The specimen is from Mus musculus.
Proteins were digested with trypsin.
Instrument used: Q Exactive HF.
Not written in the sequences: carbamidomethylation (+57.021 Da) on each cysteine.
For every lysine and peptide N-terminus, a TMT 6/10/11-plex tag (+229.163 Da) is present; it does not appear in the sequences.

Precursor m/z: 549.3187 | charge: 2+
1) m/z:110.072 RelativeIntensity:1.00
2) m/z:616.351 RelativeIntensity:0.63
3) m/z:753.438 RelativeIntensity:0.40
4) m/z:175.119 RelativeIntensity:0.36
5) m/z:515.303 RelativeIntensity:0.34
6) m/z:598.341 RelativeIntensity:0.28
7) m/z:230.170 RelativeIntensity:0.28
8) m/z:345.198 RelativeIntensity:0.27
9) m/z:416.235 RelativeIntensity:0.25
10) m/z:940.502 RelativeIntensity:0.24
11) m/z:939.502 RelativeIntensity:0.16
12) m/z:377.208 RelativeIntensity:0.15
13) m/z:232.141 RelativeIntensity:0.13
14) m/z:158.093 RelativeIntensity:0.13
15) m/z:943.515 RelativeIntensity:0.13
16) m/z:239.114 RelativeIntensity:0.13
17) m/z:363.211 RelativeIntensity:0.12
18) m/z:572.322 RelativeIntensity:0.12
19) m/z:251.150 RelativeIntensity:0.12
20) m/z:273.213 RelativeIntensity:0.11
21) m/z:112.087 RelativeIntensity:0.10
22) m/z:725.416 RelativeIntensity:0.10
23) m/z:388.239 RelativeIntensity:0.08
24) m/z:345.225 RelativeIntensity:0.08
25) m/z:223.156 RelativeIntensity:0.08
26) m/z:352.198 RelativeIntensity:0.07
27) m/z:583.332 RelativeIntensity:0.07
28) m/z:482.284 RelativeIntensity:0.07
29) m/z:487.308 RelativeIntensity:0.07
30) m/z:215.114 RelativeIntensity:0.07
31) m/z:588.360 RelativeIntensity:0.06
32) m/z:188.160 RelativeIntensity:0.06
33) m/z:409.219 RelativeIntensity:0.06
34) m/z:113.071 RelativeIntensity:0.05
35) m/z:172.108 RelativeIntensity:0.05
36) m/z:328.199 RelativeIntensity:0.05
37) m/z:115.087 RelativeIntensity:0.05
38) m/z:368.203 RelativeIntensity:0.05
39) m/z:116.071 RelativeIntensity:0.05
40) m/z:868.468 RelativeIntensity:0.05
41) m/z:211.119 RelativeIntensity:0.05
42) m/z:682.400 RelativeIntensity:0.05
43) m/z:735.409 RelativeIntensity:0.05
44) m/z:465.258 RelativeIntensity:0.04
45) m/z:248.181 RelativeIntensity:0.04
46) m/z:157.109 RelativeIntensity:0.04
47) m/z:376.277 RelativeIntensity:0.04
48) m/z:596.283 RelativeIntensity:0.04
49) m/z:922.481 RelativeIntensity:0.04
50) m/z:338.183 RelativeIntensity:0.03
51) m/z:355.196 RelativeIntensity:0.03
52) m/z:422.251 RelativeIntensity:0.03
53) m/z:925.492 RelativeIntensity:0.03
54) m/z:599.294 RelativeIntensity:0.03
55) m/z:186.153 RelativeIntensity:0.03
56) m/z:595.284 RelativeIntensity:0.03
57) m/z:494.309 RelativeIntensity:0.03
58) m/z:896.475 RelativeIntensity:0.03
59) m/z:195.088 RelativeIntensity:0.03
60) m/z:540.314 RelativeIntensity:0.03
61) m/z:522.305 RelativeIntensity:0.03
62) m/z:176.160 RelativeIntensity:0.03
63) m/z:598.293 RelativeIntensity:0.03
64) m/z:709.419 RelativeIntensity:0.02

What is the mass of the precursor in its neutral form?
Subtract 1.00728 from the m/z and multiply the result by 2: 1096.623 Da.

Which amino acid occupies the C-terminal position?
Arginine, written R.

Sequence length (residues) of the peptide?
Residues: 8.

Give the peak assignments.
110.072 imm. H, 616.351 b4, 753.438 y7, 175.119 y1, 515.303 b3, 598.341 b4-H2O, 230.170 tag ion, 345.198 b1, 416.235 b2, 377.208 b5 2+, 232.141 y2, 158.093 y1-NH3, 239.114 int. TH, 251.150 int. HI, 112.087 imm. R-NH3, 388.239 a2, 345.225 y3, 223.156 int. HI-CO, 352.198 int. THI, 583.332 y5, 482.284 y4, 487.308 a3, 215.114 y2-NH3, 588.360 a4, 409.219 int. AVTH, 328.199 y3-NH3, 368.203 b5-H2O 2+, 211.119 int. TH-CO, 682.400 y6, 465.258 y4-NH3, 157.109 y1-H2O, 338.183 int. VTH, 540.314 precursor-H2O 2+

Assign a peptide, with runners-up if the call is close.
DAVTHIGR (prob. 0.99)

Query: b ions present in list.
b1, b2, b3, b4 and b5.

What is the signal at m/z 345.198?
Assignment for m/z 345.198: b1, i.e. the first residue (D), charge 1+.

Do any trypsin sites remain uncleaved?
No.